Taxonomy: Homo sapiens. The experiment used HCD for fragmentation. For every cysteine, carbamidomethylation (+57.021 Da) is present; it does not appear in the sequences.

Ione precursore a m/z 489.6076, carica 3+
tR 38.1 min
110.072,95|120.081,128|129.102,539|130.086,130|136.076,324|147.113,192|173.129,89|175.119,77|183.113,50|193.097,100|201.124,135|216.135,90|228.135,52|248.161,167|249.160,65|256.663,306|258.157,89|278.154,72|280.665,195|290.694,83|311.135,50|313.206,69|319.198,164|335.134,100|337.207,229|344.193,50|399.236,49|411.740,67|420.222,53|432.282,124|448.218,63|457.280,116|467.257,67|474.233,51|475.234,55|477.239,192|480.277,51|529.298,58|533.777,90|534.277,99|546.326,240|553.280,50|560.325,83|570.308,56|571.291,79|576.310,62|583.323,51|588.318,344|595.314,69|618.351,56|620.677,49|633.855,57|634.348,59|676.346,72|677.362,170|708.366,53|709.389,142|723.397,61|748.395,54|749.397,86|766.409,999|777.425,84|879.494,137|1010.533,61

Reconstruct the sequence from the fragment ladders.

The 3+ precursor ion, m/z 489.6076, has neutral mass 1465.801 Da.

The y ions, taken from the C-terminus, build up from water plus a proton (19.018):
y1 147.113: +128.095 = K
y2 248.161: +101.048 = T
y3 319.198: +71.037 = A
y4 432.282: +113.084 = L/I
y5 546.326: +114.044 = N
y6 709.389: +163.063 = Y
y7 766.409: +57.020 = G
y8 879.494: +113.085 = L/I
Final y -> MH+: 587.31 = unidentified residues

The steps fix {587.31}LGYNLATK, where a mass stands for residues that they leave open. Each L may be isoleucine.

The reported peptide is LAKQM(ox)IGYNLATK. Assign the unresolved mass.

LAKQM(ox) weighs 587.310, for the gap of 587.31.
Its calculated mass is 1465.796 Da, and the precursor gives 1465.801.

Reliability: 0.99
Peak assignments:
- y1, 147.113
- y2, 248.161
- y3, 319.198
- y4, 432.282
- y5, 546.326
- y6, 709.389
- y7, 766.409
- y8, 879.494
- y12^2, 677.362
- b5, 588.318
- y1-18, 129.102
- y1-17, 130.086
- y5-17, 529.298
- y7-18, 748.395
- b5-18, 570.308
- b5-17, 571.291
- a5, 560.325
- int NL, 228.135
- int GYN, 335.134
- int IGYN, 448.218
- int AKQM(ox), 475.234
- imm(Y), 136.076